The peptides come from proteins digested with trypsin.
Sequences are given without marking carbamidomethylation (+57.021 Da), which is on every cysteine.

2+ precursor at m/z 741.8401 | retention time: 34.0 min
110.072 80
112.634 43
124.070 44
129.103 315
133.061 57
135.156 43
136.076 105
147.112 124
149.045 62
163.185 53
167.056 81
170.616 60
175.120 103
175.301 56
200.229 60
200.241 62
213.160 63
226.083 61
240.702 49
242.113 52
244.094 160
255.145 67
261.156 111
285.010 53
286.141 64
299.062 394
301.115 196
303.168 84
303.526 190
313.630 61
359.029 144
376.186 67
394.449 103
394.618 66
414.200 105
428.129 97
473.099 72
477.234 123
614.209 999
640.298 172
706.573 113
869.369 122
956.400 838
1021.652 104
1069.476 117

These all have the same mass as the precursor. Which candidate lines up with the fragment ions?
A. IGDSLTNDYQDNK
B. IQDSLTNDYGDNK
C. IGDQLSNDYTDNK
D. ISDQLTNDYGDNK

(C)
For the b and y ions, the match counts are 4 for A, 3 for B, 10 for C and 3 for D.

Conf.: 0.99
Identified fragments:
  147.11 y1
  261.16 y2
  376.19 y3
  477.23 y4
  640.30 y5
  869.37 y7
  956.40 y8
  1069.48 y9
  286.14 b3
  414.20 b4
  129.10 y1-H2O
  301.12 internal GDQ
  136.08 immonium Y